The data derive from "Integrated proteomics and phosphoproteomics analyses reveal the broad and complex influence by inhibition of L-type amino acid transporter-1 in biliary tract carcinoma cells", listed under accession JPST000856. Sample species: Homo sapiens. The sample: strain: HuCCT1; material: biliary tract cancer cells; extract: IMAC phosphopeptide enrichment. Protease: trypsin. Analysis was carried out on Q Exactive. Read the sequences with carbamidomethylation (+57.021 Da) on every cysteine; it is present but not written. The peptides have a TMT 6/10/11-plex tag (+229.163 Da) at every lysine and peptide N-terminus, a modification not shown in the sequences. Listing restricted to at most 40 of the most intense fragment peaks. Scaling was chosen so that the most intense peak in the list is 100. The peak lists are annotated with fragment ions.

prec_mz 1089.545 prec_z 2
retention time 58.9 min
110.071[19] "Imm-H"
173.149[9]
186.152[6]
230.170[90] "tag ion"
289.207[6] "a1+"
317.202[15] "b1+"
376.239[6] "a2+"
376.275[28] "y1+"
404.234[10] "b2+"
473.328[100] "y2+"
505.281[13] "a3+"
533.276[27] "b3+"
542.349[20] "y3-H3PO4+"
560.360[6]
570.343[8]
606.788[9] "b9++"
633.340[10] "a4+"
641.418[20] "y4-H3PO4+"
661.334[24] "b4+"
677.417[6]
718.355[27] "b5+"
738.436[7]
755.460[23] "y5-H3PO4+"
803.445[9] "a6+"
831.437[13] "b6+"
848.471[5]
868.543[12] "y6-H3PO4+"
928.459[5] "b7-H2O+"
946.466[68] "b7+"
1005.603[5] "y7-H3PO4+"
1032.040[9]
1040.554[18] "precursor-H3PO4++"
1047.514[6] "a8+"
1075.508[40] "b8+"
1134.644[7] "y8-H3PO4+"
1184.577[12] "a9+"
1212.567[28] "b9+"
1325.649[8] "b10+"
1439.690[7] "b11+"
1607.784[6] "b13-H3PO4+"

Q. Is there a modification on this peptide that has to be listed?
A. Yes. Present: phosphorylation on S13.

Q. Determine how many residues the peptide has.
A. It contains 15 residues.

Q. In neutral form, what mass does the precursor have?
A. 2177.075 Da, obtained as 2 × (m/z − 1.00728).

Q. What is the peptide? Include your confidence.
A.
  SSEQGLDEHINVS[Phospho]PK (0.99)

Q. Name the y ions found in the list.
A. y1 and y2.